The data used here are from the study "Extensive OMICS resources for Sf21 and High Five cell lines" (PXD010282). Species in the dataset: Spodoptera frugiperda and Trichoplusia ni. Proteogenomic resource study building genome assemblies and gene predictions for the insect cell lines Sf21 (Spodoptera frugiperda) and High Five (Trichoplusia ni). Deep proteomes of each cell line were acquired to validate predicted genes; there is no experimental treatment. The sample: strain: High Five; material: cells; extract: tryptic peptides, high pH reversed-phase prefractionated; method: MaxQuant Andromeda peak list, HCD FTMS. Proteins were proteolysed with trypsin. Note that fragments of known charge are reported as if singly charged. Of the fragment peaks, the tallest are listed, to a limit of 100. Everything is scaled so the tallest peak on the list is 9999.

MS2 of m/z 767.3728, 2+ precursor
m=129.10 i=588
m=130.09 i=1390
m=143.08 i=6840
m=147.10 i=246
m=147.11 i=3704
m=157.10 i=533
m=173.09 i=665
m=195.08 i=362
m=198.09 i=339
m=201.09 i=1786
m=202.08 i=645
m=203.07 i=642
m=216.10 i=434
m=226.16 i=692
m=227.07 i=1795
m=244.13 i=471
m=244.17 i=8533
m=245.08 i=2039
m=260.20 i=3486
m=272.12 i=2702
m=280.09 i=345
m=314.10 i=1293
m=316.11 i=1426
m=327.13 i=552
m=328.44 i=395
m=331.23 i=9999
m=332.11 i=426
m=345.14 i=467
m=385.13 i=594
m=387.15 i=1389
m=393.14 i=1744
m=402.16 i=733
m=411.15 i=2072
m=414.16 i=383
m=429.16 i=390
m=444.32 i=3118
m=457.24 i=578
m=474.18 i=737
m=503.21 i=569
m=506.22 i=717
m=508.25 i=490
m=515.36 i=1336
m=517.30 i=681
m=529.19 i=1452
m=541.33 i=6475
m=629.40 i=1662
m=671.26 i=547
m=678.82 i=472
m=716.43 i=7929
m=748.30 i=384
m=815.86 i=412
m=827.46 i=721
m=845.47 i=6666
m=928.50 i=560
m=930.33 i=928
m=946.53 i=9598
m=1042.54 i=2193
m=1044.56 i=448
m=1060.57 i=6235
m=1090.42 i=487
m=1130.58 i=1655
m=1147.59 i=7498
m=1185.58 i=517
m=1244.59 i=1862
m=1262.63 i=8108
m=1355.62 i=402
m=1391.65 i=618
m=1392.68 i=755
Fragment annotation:
- 147.11: y1
- 260.20: y2
- 331.23: y3
- 444.32: y4
- 515.36: y5
- 629.40: y6
- 716.43: y7
- 845.47: y8
- 946.53: y9
- 1060.57: y10
- 1147.59: y11
- 1262.63: y12
- 1391.65: y13
- 143.08: b2
- 272.12: b3
- 387.15: b4
- 474.18: b5
- 1090.42: b11
- 129.10: y1-H2O
- 130.09: y1-NH3
- 827.46: y8-H2O
- 928.50: y9-H2O
- 1042.54: y10-H2O
- 1130.58: y11-NH3
- 1244.59: y12-H2O
- 671.26: b7-H2O
- 244.13: a3
- 173.09: internal AE-CO
- 198.09: internal NT-H2O
- 201.09: internal AE
- 202.08: internal SN
- 203.07: internal DS
- 216.10: internal NT
- 227.07: internal ED-H2O
- 245.08: internal ED
- 314.10: internal EDS-H2O
- 316.11: internal AED
- 332.11: internal EDS
- 402.16: internal ESNA
Candidates, best first:
#1 AAEDSNTESNAIALK, probability 99%
Mods: none
Error: -0.5 ppm
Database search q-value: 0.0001
Organism: Trichoplusia ni
Neutral mass: 1532.731 Da
Order taken from the database: none